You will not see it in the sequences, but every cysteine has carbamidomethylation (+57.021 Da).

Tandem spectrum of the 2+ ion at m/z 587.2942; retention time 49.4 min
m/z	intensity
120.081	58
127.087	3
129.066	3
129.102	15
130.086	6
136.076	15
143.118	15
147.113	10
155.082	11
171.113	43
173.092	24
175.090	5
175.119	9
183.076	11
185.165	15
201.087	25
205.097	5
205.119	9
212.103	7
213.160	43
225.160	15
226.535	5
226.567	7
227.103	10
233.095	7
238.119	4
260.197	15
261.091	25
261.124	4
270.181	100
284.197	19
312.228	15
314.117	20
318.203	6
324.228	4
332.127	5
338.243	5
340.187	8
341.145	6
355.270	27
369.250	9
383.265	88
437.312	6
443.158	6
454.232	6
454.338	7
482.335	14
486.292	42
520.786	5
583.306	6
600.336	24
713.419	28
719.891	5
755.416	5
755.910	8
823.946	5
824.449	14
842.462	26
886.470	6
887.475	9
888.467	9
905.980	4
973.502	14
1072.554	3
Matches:
  EAMEINPELK, probability 99%
PTMs: none; Formula: C50H84N12O18S; Mass error: -0.7 ppm; Bond coverage: 7 of 9; Source protein: O-glycosyl hydrolase (Ferpe_0453, H9UAQ0); Taxon: Fervidobacterium pennivorans; Measured neutral mass: 1172.574 Da; Order not fixed by the main ion series: E1-A2, P7-E8
Ions assigned:
mz,ion
486.292,y4+
713.419,y6+
842.462,y7+
201.087,b2+
173.092,a2+
600.336,y5+
314.117,b3-H2O+
129.102,y1-H2O+
260.197,y2+
824.449,y7-H2O+
973.502,y8+
183.076,b2-H2O+
147.113,y1+
340.187,internal PEL
130.086,y1-NH3+
443.158,b4-H2O+
454.232,internal EINP
583.306,y5-NH3+
341.145,internal NPE
332.127,b3+

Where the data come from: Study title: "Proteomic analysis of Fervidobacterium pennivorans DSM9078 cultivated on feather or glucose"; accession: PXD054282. Taxonomy: Fervidobacterium pennivorans DSM 9078. Sample conditions: strain: DSM 9078; genome: CP003260. Proteins were subjected to digestion with trypsin. Instrument | Orbitrap Exploris 480.